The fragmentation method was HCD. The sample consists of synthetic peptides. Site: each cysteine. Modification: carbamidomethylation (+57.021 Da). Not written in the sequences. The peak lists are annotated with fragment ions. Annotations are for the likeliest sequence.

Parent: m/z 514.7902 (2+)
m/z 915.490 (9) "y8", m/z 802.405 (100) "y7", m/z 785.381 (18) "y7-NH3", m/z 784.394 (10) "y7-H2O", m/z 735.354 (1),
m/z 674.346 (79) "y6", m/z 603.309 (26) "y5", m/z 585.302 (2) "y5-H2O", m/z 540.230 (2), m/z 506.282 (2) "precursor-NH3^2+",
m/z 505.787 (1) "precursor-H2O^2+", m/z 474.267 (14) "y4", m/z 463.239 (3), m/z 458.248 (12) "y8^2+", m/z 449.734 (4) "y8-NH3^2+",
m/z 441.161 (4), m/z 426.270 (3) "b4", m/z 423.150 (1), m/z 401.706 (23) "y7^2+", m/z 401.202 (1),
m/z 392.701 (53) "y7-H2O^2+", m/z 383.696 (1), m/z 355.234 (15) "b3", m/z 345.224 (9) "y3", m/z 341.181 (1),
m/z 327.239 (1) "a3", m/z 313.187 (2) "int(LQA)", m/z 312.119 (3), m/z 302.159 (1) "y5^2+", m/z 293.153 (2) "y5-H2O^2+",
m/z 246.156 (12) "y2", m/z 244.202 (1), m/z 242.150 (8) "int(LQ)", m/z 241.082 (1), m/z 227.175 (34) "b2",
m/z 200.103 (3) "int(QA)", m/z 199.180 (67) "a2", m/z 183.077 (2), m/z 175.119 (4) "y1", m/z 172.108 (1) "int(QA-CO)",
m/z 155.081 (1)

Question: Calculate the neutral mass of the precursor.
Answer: 1027.566 Da, i.e. (m/z − 1.00728) × 2.

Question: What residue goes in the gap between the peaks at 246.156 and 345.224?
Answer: With a residue mass of 99.068, valine (V) matches the gap of 99.068.

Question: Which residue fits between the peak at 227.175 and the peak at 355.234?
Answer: Gap 128.059: glutamine (Q), residue mass 128.059.

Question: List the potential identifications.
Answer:
- LLQAEEVAR: firm, 99%

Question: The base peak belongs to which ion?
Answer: Peak at m/z 802.405, assigned y7: the last 7 residues (QAEEVAR), charge 1+.